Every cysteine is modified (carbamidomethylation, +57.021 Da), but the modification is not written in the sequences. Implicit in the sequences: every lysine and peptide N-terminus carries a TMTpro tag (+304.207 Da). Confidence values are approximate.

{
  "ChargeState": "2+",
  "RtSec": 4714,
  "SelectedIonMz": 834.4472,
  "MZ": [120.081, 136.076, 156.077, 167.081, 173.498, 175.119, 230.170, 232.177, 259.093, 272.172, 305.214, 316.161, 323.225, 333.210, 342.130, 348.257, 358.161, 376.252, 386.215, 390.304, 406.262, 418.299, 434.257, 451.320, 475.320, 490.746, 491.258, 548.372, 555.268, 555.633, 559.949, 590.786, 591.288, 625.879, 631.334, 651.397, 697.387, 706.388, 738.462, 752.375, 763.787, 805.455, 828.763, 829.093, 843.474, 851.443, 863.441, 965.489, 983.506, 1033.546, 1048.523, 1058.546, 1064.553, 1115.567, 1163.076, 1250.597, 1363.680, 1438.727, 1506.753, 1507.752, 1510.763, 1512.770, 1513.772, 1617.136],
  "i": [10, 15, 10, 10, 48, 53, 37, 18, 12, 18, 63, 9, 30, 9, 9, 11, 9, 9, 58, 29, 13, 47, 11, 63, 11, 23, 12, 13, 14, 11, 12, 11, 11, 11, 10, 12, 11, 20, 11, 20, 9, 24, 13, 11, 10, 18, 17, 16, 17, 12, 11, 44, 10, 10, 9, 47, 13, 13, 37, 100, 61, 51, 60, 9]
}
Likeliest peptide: LGCAVCVLTGASR, 99%
Bond coverage: 9 of 12
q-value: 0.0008
Protein match: Sepiapterin reductase (Spr, P18297)
Order taken from the database: T9-S12
Ions assigned: 305.214 whole tag | 175.119 y_1 | 418.299 b_1 | 1250.597 y_12 | 390.304 a_1 | 805.455 b_5 | 706.388 b_4 | 863.441 y_8 | 965.489 b_6 | 491.258 y_5 | 1033.546 y_10 | 475.320 b_2 | 1064.553 b_7 | 316.161 y_3-NH3

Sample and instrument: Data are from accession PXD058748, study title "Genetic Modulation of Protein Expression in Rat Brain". Sampled organism(s): Rattus norvegicus. Sample conditions: material: whole brain. The protease used was trypsin. The peptide ions were fragmented by HCD; the mass spectrometer was Orbitrap Fusion.